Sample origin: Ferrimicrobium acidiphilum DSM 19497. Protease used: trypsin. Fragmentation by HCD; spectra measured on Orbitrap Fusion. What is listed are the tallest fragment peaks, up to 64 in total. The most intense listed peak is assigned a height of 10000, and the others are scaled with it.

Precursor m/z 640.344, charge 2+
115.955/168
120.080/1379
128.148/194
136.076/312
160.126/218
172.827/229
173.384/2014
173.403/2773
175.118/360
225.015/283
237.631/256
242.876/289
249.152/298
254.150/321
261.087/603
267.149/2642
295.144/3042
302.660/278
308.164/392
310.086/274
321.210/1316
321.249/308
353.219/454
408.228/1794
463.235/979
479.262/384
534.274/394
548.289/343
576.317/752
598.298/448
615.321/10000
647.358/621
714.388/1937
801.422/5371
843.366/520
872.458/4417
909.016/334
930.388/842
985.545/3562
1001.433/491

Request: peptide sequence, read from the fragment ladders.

Precursor m/z = 640.344, charge = 2+, neutral mass = 1278.673 Da.

y fragments, read from the C-terminus, starting with one water and one proton (19.018):
y1 175.118: +156.100 = R
y(n) 615.321: +440.203 = an unread stretch
y(n) 714.388: +99.067 = V
y(n) 801.422: +87.034 = S
y(n) 872.458: +71.036 = A
y(n) 985.545: +113.087 = L/I
Last y ion to MH+: 294.14 = tentatively F + F

b series (read from the N-terminus; start 1.007, a proton):
b2 295.144: +294.137 = tentatively F + F
b3 408.228: +113.084 = L/I
b4 479.262: +71.034 = A

Together the steps give [294.137]LASV[440.203]R, with each open stretch written as its mass. L is written for L/I.

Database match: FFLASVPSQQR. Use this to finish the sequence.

FF accounts for the 294.137 gap (calc. 294.137).
PSQQ accounts for the 440.203 gap (calc. 440.202).
Its calculated mass is 1278.672 Da, and the precursor gives 1278.673.

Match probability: 99%
Fragment ions: 120.080: Imm-F, 175.118: y1, 267.149: a2, 295.144: b2, 308.164: y5++, 408.228: b3, 479.262: b4, 548.289: b5-H2O, 598.298: y5-NH3, 615.321: y5, 647.358: b6-H2O, 714.388: y6, 801.422: y7, 872.458: y8, 985.545: y9